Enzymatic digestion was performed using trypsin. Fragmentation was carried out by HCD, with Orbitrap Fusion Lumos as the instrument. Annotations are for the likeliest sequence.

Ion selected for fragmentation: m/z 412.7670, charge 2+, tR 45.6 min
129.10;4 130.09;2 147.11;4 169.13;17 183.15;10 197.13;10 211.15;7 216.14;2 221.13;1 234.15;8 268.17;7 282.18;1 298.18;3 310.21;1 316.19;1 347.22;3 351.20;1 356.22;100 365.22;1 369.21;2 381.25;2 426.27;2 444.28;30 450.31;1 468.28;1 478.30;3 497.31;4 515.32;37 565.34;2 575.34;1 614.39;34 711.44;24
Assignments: 129.10 [y1-H2O] | 130.09 [y1-NH3] | 147.11 [y1] | 169.13 [int PV-CO] | 183.15 [a2] | 197.13 [int PV] | 211.15 [b2] | 216.14 [y2-H2O] | 234.15 [y2] | 268.17 [int PVA] | 282.18 [int APL] | 298.18 [int PLS] | 310.21 [b3] | 356.22 [y7^2] | 365.22 [int PVAP] | 369.21 [int APLS] | 381.25 [b4] | 426.27 [y4-H2O] | 444.28 [y4] | 450.31 [a5] | 478.30 [b5] | 497.31 [y5-H2O] | 515.32 [y5] | 565.34 [int PVAPLS] | 614.39 [y6] | 711.44 [y7]
ID: LPVAPLSK, 99%
Mods: none; Chemical formula: C39H69N9O10; Precursor error: +3.3 ppm; Neutral mass: 823.519 Da